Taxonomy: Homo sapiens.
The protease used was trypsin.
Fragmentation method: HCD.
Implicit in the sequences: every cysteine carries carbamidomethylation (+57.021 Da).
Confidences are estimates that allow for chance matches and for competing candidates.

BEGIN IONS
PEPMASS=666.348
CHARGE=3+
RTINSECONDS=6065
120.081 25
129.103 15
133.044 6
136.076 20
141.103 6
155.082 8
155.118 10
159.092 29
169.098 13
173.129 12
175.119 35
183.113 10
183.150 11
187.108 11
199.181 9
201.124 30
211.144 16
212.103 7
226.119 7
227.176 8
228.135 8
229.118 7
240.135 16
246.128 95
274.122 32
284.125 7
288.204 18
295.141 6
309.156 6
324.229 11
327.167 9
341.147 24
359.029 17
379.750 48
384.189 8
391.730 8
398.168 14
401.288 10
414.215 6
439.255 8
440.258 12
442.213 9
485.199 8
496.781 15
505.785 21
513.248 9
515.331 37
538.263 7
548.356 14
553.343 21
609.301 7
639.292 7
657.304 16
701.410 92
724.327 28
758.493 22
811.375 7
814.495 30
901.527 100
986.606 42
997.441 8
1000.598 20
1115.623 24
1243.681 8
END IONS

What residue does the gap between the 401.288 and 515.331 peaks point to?
Observed 114.043, residue mass 114.043, matched to asparagine (N).

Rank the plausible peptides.
CLPAASGPGADVSLWNILR
Match confidence: 0.99
Other contenders: none close

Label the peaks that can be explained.
901.53  y7
246.13  a2
701.41  y5
515.33  y4
175.12  y1
274.12  b2
201.12  SL internal
814.50  y6
159.09  W immonium
1115.62  y9
341.15  PGAD internal
1000.60  y8
288.20  y2
657.30  b7
211.14  LP internal
240.14  PAA internal
169.10  PA internal
173.13  SL-28 internal
183.15  LP-28 internal
187.11  VS internal
183.11  SL-18 internal
401.29  y3
513.25  b5
327.17  PAAS internal
442.21  b4
199.18  IL-28 internal
155.08  GP internal
997.44  b11
228.14  NI internal
227.18  IL internal
384.19  PAASG internal
1243.68  y11
212.10  GPG internal
226.12  PGA internal
811.38  b9
639.29  b7-18
414.22  a4
133.04  a1
141.10  PA-28 internal

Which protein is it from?
Oxysterol-binding protein-related protein 7 (OSBPL7, Q9BZF2), residues 466 to 484.

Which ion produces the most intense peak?
The peak at m/z 901.527 is assigned to y7, which represents the last 7 residues (SLWNILR), charge 1+.

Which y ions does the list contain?
y1, y2, y3, y4, y5, y6, y7, y8, y9 and y11.